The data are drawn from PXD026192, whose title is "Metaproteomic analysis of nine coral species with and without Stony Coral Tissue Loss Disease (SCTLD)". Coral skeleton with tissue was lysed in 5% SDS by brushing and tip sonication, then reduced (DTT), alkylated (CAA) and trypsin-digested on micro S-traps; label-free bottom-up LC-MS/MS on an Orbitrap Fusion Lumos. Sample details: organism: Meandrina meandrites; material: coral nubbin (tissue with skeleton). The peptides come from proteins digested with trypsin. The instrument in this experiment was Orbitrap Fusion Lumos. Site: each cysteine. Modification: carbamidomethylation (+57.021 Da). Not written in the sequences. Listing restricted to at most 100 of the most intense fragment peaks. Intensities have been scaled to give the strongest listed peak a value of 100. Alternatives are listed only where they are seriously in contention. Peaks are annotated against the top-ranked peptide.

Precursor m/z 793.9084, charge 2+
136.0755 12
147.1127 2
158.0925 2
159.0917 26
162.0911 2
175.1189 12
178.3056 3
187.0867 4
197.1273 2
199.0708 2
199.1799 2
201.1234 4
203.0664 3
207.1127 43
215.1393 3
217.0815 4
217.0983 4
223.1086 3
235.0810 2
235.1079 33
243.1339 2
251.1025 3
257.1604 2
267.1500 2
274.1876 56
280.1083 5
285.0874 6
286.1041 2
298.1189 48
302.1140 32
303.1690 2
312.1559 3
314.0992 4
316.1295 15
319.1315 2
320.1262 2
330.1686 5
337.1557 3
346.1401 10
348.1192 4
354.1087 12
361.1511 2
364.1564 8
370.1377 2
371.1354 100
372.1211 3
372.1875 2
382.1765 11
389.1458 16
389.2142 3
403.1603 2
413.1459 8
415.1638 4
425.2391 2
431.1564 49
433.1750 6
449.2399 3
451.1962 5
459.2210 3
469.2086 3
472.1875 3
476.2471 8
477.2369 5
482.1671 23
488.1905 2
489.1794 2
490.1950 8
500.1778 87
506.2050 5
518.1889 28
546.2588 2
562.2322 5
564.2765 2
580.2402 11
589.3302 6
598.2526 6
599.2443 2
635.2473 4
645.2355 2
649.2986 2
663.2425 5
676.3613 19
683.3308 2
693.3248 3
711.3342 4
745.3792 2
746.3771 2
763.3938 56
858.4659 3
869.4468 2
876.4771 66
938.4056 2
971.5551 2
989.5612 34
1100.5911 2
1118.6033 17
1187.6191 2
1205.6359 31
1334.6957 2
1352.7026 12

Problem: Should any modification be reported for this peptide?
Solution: Negative.

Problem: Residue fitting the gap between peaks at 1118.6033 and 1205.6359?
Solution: The spacing of 87.0326 matches serine (S), whose residue mass is 87.0320.

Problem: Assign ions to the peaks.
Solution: 175.1189 -> y1 | 274.1876 -> y2 | 389.2142 -> y3 | 476.2471 -> y4 | 589.3302 -> y5 | 676.3613 -> y6 | 763.3938 -> y7 | 876.4771 -> y8 | 989.5612 -> y9 | 1118.6033 -> y10 | 1205.6359 -> y11 | 1352.7026 -> y12 | 235.1079 -> b2 | 382.1765 -> b3 | 469.2086 -> b4 | 598.2526 -> b5 | 711.3342 -> b6 | 158.0925 -> y1-NH3 | 257.1604 -> y2-NH3 | 372.1875 -> y3-NH3 | 459.2210 -> y4-NH3 | 745.3792 -> y7-H2O | 858.4659 -> y8-H2O | 971.5551 -> y9-H2O | 1100.5911 -> y10-H2O | 1187.6191 -> y11-H2O | 1334.6957 -> y12-H2O | 217.0983 -> b2-H2O | 451.1962 -> b4-H2O | 580.2402 -> b5-H2O | 693.3248 -> b6-H2O | 207.1127 -> a2 | 199.0708 -> int(SE-H2O) | 201.1234 -> int(IS) | 203.0664 -> int(SD) | 215.1393 -> int(EI-CO) | 217.0815 -> int(SE) | 243.1339 -> int(EI) | 312.1559 -> int(SEI-H2O) | 330.1686 -> int(SEI) | 477.2369 -> int(FSEI)

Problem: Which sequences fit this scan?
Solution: SFFSEIISSISDVR
Confidence: secure